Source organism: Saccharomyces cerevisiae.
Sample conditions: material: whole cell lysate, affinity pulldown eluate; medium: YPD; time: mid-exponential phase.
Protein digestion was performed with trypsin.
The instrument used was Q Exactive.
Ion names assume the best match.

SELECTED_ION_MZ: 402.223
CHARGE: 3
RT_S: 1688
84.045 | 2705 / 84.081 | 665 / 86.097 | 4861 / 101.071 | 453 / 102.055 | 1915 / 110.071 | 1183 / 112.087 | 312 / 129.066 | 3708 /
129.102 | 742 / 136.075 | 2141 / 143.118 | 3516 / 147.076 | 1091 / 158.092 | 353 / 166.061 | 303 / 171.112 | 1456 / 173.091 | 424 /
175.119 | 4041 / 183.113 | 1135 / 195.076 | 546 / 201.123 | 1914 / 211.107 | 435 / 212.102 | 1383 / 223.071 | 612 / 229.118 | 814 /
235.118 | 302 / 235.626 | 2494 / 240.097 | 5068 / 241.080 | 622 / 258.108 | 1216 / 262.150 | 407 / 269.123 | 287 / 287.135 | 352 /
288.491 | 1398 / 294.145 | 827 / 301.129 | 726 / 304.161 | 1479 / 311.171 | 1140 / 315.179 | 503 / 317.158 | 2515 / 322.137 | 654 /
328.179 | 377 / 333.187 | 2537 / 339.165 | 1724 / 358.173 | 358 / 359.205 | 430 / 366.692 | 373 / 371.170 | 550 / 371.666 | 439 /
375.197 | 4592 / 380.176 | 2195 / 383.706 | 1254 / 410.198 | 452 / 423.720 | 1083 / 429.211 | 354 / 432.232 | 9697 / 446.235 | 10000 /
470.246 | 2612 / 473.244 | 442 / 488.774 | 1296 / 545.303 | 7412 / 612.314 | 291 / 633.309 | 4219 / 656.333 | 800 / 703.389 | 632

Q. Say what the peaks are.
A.
175.119  y1 +R
262.150  y2 +S
359.205  y3 +P
473.244  y4 +N
315.179  y5²⁺ +R
383.706  y6²⁺ +H
432.232  y7²⁺ +P
288.491  y7³⁺
488.774  y8²⁺ +I
229.118  b2 +EV
158.092  y1-NH3
612.314  y5-NH3
423.720  y7-NH3²⁺
211.107  b2-H2O
102.055  a1
201.123  a2
84.045  immonium E-H2O
86.097  immonium L/I
110.071  immonium H
112.087  immonium R-NH3

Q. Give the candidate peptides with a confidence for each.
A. EVIPHRNPSR [99%]